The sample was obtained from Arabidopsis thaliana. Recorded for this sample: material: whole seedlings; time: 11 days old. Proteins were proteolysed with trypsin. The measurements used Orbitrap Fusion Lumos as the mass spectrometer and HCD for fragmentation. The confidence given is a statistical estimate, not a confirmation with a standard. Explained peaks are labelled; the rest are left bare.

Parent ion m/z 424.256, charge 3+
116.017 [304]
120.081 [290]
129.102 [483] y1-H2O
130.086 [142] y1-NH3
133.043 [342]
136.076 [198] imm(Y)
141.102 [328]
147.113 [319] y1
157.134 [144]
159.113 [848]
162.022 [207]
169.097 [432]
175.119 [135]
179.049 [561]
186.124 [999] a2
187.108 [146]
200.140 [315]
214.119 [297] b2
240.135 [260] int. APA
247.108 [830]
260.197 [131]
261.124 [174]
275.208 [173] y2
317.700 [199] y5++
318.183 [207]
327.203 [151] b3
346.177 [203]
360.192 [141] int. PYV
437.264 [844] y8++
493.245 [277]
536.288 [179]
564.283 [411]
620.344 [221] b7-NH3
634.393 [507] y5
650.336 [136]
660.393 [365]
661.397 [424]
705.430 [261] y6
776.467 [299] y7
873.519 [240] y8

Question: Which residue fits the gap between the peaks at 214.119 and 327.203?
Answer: The separation is 113.084, consistent with leucine or isoleucine (L/I) at residue mass 113.084.

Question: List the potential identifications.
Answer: NVLAPAAPYVKK
Probability correct: 99%
Alternative assignments: -

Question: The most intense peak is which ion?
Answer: m/z 186.124 is a2: the first 2 residues (NV), charge 1+, minus CO.